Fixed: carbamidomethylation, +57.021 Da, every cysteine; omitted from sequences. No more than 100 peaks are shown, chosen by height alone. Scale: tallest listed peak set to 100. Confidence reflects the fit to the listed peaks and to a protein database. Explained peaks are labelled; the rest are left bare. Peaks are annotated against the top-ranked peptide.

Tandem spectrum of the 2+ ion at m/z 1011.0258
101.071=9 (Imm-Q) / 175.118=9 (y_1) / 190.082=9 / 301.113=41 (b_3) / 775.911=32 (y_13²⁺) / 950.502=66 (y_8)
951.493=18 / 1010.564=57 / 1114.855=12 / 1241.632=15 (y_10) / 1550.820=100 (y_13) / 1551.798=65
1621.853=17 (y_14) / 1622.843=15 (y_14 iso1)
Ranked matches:
* GDQVAPVLYQPHLEALDR (prob. 0.90)
Elemental formula: C90H141N25O28
Monoisotopic mass: 2020.0378 Da
Precursor error: -0.4 ppm
Matched intensity: 65%
Backbone bonds with an ion: 6 of 17
From protein: Extracellular serine/threonine protein kinase FAM20C (FAM20C, Q8IXL6)
Organism: Homo sapiens
Measured neutral mass: 2020.037 Da
Order taken from the database: G1-Q3, P6-L8, Y9-Q10, P11-D17

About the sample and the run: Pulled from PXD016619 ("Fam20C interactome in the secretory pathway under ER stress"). The sample analysed here came from Homo sapiens. Experimental condition: strain: HepG2; material: cells; genotype: FLAG-tagged Fam20C overexpression; extract: anti-FLAG immunoprecipitation, in-gel digest. The proteins underwent trypsin digestion. Mass spectrometer Q Exactive, fragmentation HCD.